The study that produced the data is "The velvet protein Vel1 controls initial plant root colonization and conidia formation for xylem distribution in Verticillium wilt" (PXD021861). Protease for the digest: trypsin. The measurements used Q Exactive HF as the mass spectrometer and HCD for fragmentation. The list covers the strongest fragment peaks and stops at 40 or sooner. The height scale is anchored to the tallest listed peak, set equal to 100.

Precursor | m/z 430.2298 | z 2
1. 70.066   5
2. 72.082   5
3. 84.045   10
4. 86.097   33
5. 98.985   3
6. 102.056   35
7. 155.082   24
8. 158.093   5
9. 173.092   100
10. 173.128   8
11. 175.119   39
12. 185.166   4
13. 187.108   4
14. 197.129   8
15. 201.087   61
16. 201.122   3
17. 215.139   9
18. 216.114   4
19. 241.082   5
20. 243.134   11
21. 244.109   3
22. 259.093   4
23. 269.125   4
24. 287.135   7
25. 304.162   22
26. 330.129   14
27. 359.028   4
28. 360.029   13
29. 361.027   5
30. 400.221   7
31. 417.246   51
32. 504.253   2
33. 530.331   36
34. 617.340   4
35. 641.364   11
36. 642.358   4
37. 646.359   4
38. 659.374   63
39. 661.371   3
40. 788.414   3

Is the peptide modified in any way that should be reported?
No, nothing to report.

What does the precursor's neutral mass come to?
The m/z less the proton mass (1.00728), all multiplied by 2, is 858.445 Da.

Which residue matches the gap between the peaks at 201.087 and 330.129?
The two peaks differ by 129.042; this matches glutamate (E), residue mass 129.043.

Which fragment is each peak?
175.119 y1+, 304.162 y2+, 417.246 y3+, 530.331 y4+, 659.374 y5+, 788.414 y6+, 201.087 b2+, 330.129 b3+, 158.093 y1-NH3+, 287.135 y2-NH3+, 400.221 y3-NH3+, 641.364 y5-H2O+, 173.092 a2+, 215.139 internal-EI-CO, 241.082 internal-EE-H2O, 243.134 internal-EI, 259.093 internal-EE, 84.045 imm E-H2O, 86.097 imm L/I, 102.056 imm E

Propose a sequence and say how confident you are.
AEEILER - 0.99

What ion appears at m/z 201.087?
m/z: 201.087 | Ion: b2+ | Description: the first 2 residues (AE), charge 1+

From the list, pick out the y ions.
y1, y2, y3, y4, y5 and y6.